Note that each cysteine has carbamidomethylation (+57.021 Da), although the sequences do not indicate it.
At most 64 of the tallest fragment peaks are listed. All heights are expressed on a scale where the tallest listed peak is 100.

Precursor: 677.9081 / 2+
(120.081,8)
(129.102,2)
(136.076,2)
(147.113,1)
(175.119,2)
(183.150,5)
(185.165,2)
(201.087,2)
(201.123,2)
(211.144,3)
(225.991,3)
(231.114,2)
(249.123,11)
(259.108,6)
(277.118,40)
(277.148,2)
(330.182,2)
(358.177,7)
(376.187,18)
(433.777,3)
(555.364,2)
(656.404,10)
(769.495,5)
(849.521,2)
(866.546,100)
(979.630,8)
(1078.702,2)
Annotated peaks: 175.119 y1 +R; 555.364 y5; 656.404 y6 +T; 769.495 y7 +I; 866.546 y8 +P; 433.777 y8++; 979.630 y9 +I; 1078.702 y10 +V; 277.118 b2 +EF; 376.187 b3 +V; 849.521 y8-NH3; 259.108 b2-H2O; 358.177 b3-H2O; 249.123 a2; 183.150 IP-CO internal; 211.144 IP internal; 120.081 immonium F
Rank 1: EFVIPITGPLIR
Assignment confidence: 0.99
Modified residues: none
Chemical formula: C65H107N15O16
Monoisotopic mass: 1353.8020 Da
Bond coverage: 7 of 11
Protein: TOG domain-containing protein (LOC101246338, A0A3Q7G4A9)
Taxon: Solanum lycopersicum
Observed mass: 1353.802 Da
Order not shown by the fragments: E1-F2, G8-I11

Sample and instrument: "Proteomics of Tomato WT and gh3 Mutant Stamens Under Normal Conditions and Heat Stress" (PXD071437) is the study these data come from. The origin of the sample is Solanum lycopersicum. Conditions of this sample: strain: Micro-Tom; material: stamens from 10 mm floral buds. The digest was prepared with trypsin. Mass spectrometer: Q Exactive.